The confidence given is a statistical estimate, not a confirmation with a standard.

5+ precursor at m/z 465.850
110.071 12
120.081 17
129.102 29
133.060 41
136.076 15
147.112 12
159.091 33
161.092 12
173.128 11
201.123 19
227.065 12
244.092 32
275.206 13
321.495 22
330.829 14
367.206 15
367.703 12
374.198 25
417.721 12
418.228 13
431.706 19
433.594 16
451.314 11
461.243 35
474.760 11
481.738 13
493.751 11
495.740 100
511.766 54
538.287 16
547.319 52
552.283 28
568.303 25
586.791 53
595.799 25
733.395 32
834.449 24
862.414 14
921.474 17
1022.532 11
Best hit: DQPHREVQLSLTSTWGSQKK - 90%
Mods: none | Backbone bonds with an ion: 12 of 19
Assigned peaks:
110.071 12 imm(H)
120.081 17 none
129.102 29 y1-H2O
133.060 41 none
136.076 15 none
147.112 12 y1
159.091 33 imm(W)
161.092 12 none
173.128 11 int. LS-CO
201.123 19 int. LS
227.065 12 b2-NH3
244.092 32 b2
275.206 13 y2
321.495 22 none
330.829 14 b8^3
367.206 15 y6^2
367.703 12 none
374.198 25 none
417.721 12 y7^2
418.228 13 none
431.706 19 b7^2
433.594 16 none
451.314 11 none
461.243 35 y8^2
474.760 11 none
481.738 13 none
493.751 11 none
495.740 100 b8^2
511.766 54 y9^2
538.287 16 none
547.319 52 y5
552.283 28 b9^2
568.303 25 y10^2
586.791 53 b10-H2O^2
595.799 25 b10^2
733.395 32 y6
834.449 24 y7
862.414 14 b7
921.474 17 y8
1022.532 11 y9

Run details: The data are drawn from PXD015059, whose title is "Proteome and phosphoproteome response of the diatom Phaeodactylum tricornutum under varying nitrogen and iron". Conditions of this sample: organism: Phaeodactylum tricornutum; material: cells. Cleaved with trypsin. Instrument = LTQ Orbitrap Velos.